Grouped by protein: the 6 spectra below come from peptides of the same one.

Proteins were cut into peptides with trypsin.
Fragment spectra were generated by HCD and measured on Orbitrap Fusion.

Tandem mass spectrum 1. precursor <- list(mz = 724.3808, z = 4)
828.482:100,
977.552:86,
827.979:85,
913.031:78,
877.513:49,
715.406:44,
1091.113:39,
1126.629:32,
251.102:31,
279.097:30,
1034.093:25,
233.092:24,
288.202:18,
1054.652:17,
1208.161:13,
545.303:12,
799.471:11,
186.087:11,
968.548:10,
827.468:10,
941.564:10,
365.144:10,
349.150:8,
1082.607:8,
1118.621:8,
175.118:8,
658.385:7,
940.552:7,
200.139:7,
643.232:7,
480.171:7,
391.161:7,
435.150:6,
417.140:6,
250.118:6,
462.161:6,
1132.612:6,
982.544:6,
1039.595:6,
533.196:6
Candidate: YDSNYANIEAVGGSRKDLLLGLQELR
Confidence in the match: 99%
What each peak is: 175.118 = y1, 288.202 = y2, 545.303 = y4, 658.385 = y5, 715.406 = y6, 828.482 = y7, 941.564 = y8, 1054.652 = y9, 799.471 = y14++, 827.979 = y15++, 877.513 = y16++, 913.031 = y17++, 977.552 = y18++, 1034.093 = y19++, 1091.113 = y20++, 1126.629 = y21++, 1208.161 = y22++, 279.097 = b2, 480.171 = b4, 643.232 = b5, 968.548 = y18-H2O++, 1082.607 = y20-NH3++, 462.161 = b4-H2O, 251.102 = a2, 186.087 = internal-AN, 349.150 = internal-NYA, 365.144 = internal-SNY

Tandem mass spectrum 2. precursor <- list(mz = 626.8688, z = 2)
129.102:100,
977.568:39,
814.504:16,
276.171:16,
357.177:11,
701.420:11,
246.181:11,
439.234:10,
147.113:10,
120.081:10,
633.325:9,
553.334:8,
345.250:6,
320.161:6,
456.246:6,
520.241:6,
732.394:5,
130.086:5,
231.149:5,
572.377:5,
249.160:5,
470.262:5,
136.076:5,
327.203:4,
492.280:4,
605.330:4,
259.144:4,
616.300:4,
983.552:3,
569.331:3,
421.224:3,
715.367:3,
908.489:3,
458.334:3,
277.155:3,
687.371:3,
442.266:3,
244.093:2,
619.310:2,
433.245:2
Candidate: FKYIENLVVK
Confidence in the match: 99%
What each peak is: 147.113 = y1, 246.181 = y2, 345.250 = y3, 458.334 = y4, 572.377 = y5, 701.420 = y6, 814.504 = y7, 977.568 = y8, 553.334 = y9++, 276.171 = b2, 439.234 = b3, 908.489 = b7, 129.102 = y1-H2O, 130.086 = y1-NH3, 259.144 = b2-NH3, 421.224 = b3-H2O, 244.093 = internal-EN, 249.160 = internal-YI-CO, 277.155 = internal-YI, 327.203 = internal-NLV, 357.177 = internal-IEN, 456.246 = internal-ENLV, 470.262 = internal-IENL, 520.241 = internal-YIEN, 120.081 = Imm-F, 136.076 = Imm-Y

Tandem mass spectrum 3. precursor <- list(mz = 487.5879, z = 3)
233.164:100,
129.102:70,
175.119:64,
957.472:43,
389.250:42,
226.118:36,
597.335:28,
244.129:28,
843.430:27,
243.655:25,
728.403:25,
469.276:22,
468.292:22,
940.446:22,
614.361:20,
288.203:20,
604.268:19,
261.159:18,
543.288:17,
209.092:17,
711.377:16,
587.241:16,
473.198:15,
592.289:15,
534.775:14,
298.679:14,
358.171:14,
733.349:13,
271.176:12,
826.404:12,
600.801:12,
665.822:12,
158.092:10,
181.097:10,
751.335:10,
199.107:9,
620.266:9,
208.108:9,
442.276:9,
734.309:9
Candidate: LFDKNDNQPTLR
Confidence in the match: 99%
What each peak is: 175.119 = y1, 288.203 = y2, 389.250 = y3, 243.655 = y4++, 614.361 = y5, 728.403 = y6, 843.430 = y7, 957.472 = y8, 543.288 = y9++, 600.801 = y10++, 261.159 = b2, 733.349 = b6, 158.092 = y1-NH3, 271.176 = y2-NH3, 468.292 = y4-H2O, 469.276 = y4-NH3, 597.335 = y5-NH3, 298.679 = y5-H2O++, 711.377 = y6-NH3, 826.404 = y7-NH3, 940.446 = y8-NH3, 534.775 = y9-NH3++, 592.289 = y10-NH3++, 665.822 = y11-NH3++, 358.171 = b3-H2O, 244.129 = b4-NH3++, 233.164 = a2, 181.097 = internal-PT-H2O, 199.107 = internal-PT, 226.118 = internal-QP, 473.198 = internal-DKND

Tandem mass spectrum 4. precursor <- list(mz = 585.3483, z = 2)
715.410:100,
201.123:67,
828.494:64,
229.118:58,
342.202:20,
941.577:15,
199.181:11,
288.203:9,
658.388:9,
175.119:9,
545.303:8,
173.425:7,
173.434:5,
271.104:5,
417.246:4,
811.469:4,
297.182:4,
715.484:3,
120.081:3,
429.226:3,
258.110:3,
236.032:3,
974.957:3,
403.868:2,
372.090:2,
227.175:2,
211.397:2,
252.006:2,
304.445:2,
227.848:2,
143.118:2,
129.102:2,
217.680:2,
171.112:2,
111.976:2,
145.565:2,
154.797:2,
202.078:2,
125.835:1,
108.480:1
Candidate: DLLLGLQELR
Confidence in the match: 99%
What each peak is: 175.119 = y1, 288.203 = y2, 417.246 = y3, 545.303 = y4, 658.388 = y5, 715.410 = y6, 828.494 = y7, 941.577 = y8, 229.118 = b2, 342.202 = b3, 811.469 = y7-NH3, 201.123 = a2, 143.118 = internal-LG-CO, 171.112 = internal-LG, 199.181 = internal-LL-CO, 227.175 = internal-LL, 258.110 = internal-QE

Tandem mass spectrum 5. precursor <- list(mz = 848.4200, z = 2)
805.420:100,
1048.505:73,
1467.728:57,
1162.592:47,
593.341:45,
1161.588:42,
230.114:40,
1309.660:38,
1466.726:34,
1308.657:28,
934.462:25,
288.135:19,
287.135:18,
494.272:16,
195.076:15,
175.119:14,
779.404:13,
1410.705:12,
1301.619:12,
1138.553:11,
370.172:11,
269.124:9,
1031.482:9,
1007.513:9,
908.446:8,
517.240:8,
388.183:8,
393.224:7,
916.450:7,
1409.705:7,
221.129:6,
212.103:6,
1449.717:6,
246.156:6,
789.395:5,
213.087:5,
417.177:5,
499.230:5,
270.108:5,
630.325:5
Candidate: TQGTFLNEPDVTFAR
Confidence in the match: 99%
What each peak is: 175.119 = y1, 246.156 = y2, 393.224 = y3, 494.272 = y4, 593.341 = y5, 805.420 = y7, 934.462 = y8, 1048.505 = y9, 1161.588 = y10, 1308.657 = y11, 1409.705 = y12, 1466.726 = y13, 230.114 = b2, 287.135 = b3, 388.183 = b4, 916.450 = y8-H2O, 1031.482 = y9-NH3, 212.103 = b2-H2O, 213.087 = b2-NH3, 269.124 = b3-H2O, 270.108 = b3-NH3, 370.172 = b4-H2O, 517.240 = b5-H2O, 630.325 = b6-H2O, 1162.592 = y10 iso1, 1309.660 = y11 iso1, 1467.728 = y13 iso1

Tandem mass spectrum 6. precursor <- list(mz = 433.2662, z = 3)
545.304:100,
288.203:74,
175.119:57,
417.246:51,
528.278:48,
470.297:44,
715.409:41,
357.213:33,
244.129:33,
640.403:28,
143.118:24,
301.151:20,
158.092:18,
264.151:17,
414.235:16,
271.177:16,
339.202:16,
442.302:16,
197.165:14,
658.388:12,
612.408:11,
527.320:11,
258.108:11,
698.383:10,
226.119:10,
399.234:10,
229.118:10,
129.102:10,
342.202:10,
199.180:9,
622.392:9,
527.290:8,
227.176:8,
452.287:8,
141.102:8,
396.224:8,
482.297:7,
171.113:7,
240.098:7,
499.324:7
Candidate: KDLLLGLQELR
Confidence in the match: 99%
What each peak is: 175.119 = y1, 288.203 = y2, 417.246 = y3, 545.304 = y4, 658.388 = y5, 715.409 = y6, 244.129 = b2, 357.213 = b3, 470.297 = b4, 640.403 = b6, 158.092 = y1-NH3, 271.177 = y2-NH3, 399.234 = y3-H2O, 527.290 = y4-H2O, 528.278 = y4-NH3, 264.151 = y4-H2O++, 698.383 = y6-NH3, 226.119 = b2-H2O, 339.202 = b3-H2O, 452.287 = b4-H2O, 622.392 = b6-H2O, 442.302 = a4, 612.408 = a6, 143.118 = internal-LG-CO, 171.113 = internal-LG, 199.180 = internal-LL-CO, 227.176 = internal-LL, 229.118 = internal-DL, 240.098 = internal-QE-H2O, 258.108 = internal-QE, 342.202 = internal-DLL

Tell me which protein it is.
rRNA N-glycosylase (BVRB_4g097610, A0A0J8E469, Beta vulgaris).

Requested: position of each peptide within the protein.
TQGTFLNEPDVTFAR (119-133), LFDKNDNQPTLR (136-147), YDSNYANIEAVGGSRKDLLLGLQELR (148-173), KDLLLGLQELR (163-173), DLLLGLQELR (164-173), FKYIENLVVK (208-217).

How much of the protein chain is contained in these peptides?
In residues: 63 of 325, or 19%.